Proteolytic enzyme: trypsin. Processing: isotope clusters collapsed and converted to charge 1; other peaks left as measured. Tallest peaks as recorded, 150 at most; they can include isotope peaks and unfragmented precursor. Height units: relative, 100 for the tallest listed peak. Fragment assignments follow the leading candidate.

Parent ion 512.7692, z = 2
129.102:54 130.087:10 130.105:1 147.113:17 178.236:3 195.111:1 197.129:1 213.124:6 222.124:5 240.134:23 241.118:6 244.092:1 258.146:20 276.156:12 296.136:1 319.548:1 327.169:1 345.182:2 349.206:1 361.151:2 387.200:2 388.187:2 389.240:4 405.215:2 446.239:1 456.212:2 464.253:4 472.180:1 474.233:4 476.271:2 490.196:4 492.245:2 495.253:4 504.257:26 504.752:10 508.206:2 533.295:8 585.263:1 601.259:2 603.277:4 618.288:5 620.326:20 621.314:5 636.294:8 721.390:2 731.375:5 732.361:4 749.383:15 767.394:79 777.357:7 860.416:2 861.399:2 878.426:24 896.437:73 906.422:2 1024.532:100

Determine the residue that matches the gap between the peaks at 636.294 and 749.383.
A difference of 113.089 is observed; it matches leucine or isoleucine (L/I), residue mass 113.084.

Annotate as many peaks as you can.
y1 +K (147.11) | y2 +E (276.16) | y3 +I (389.24) | y4 +S (476.27) | y5 +G (533.30) | y6 +S (620.33) | y7 +F (767.39) | y8 +E (896.44) | b2 +KE (258.15) | b3 +F (405.22) | b4 +S (492.25) | b6 +GS (636.29) | b7 +I (749.38) | b8 +E (878.43) | y1-H2O (129.10) | y1-NH3 (130.09) | b2-H2O (240.13) | b2-NH3 (241.12) | b3-H2O (387.20) | b3-NH3 (388.19) | b4-H2O (474.23) | b6-H2O (618.29) | b7-H2O (731.38) | b7-NH3 (732.36) | b8-H2O (860.42) | b8-NH3 (861.40) | a4 (464.25) | a7 (721.39) | p-NH3²⁺ (504.26) | p (1024.53) | y1-H2O+i (130.11)

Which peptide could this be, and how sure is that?
#1 KEFSGSIEK: 99%

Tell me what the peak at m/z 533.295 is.
The ion at m/z 533.295 is y5, corresponding to the last 5 residues (GSIEK), charge 1+.

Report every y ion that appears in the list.
y1, y2, y3, y4, y5, y6, y7 and y8.

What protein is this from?
Annexin (LOC118278138, A0A9R0DZT6, Spodoptera frugiperda), residues 233 to 241 (other genes whose proteins hold it: 1).

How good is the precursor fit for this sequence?
We calculate m/z 512.7691, so the error is +0.2 ppm.